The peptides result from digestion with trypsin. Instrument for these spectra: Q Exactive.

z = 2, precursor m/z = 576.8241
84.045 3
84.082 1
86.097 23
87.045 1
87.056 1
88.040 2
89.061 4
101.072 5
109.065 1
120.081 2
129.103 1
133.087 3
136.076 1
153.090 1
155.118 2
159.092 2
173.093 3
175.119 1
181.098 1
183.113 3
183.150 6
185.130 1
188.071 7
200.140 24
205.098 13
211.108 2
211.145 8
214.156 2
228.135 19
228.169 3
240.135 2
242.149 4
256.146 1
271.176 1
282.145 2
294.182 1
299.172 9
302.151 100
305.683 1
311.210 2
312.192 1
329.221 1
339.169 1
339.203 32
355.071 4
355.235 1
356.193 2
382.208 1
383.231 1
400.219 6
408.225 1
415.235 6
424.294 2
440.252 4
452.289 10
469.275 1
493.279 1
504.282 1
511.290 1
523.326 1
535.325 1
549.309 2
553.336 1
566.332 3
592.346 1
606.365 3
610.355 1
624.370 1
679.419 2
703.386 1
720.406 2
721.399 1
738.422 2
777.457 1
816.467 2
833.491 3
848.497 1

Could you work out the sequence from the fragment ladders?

A precursor at m/z 576.8241 with charge 2+ means a neutral mass of 1151.634 Da.

y series (read from the C-terminus; start 19.018, water plus a proton):
y1 205.098: +186.080 = W
y2 302.151: +97.053 = P
y3 415.235: +113.084 = L/I
Subtracting the last y ion from MH+: 737.41 = a gap that this step does not resolve

Reading from the N-terminal end, the b series starts at a proton (1.007):
b2 228.135: +227.128 = a gap that fits A + R, or L/I + N, or Q + V (order open)
b3 299.172: +71.037 = A
b4 400.219: +101.047 = T
b6 610.355: +210.136 = a gap that fits L/I + P (order open)
b7 738.422: +128.067 = Q
Taking water and the last b ion from MH+ leaves 396.21 = a gap that this step does not resolve

Reading, N- to C-terminus: <gap 227.128>AT<gap 210.136>QLPW (unresolved stretches are given as masses). Any L could be I.

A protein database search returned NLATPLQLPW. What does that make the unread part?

227.128: NL, 227.127 by calculation
210.136: PL, 210.137 by calculation
Calculated mass 1151.634 Da; observed 1151.634 Da.

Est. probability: 99%
Assigned peaks:
84.045  immonium Q-NH3
86.097  immonium L/I
87.056  a1
101.072  immonium Q
159.092  immonium W
173.093  int. AT
183.150  int. PL-CO
185.130  int. LA
200.140  a2
205.098  y1
211.108  b2-NH3
211.145  int. PL
214.156  int. LQ-CO
228.135  b2
242.149  int. LQ
271.176  a3
282.145  b3-NH3
294.182  int. TPL-H2O
299.172  b3
302.151  y2
312.192  int. TPL
339.203  int. PLQ
355.235  int. LQL
382.208  b4-H2O
383.231  int. LATP
400.219  b4
415.235  y3
440.252  int. TPLQ
452.289  int. PLQL
592.346  b6-H2O
610.355  b6
720.406  b7-H2O
738.422  b7
833.491  b8-H2O